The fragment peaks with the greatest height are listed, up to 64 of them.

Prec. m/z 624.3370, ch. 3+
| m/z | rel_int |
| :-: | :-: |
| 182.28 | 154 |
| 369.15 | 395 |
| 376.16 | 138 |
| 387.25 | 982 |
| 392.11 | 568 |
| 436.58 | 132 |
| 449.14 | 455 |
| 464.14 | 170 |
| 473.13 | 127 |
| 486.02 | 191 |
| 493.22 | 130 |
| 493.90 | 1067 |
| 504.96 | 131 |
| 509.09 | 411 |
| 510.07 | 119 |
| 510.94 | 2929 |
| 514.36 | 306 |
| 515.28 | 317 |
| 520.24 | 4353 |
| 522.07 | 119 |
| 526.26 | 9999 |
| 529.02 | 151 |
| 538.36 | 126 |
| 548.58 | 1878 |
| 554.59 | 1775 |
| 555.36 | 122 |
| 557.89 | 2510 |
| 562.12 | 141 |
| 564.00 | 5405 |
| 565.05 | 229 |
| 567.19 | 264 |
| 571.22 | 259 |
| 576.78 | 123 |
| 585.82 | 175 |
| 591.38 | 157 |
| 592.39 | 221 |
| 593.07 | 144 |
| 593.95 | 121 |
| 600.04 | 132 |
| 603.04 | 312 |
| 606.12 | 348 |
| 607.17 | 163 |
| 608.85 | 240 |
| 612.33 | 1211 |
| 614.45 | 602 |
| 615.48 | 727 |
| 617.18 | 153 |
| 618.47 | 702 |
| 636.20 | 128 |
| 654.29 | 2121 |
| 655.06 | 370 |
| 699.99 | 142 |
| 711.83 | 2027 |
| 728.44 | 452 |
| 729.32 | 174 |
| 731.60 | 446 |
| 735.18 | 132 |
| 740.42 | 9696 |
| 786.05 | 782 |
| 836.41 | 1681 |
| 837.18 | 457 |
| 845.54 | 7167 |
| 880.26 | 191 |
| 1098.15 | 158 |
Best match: [+229.1629]-K[+229.1629]GEPGPPDADGPLY
Match confidence: 0.99
Could also be: none
PTMs: a TMT 6/10/11-plex tag on the N-terminus and a TMT 6/10/11-plex tag on K1; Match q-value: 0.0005; Specificity: one end was not made by the enzyme
Fragment annotation: 740.42 [b11(2+)], 845.54 [b13(2+)], 564.00 [y5], 654.29 [b9(2+)], 711.83 [b10(2+)], 836.41 [b13-H2O(2+)], 387.25 [b3(2+)], 618.47 [precursor-H2O(3+)], 392.11 [y3], 449.14 [y4], 565.05 [y5 13C]

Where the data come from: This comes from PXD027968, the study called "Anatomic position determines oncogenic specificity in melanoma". Source species: Homo sapiens. Sample conditions: strain: WM3918; material: melanoma cells; genotype: CRKL overexpression; extract: anti-V5 immunoprecipitation; multiplexed groups: V5-tagged CRKL bait (6 replicates) and untagged CRKL control (5 replicates). The protease used was trypsin. Data were collected with CID fragmentation on Orbitrap Fusion Lumos. Fragment m/z values are accurate only to about 0.5.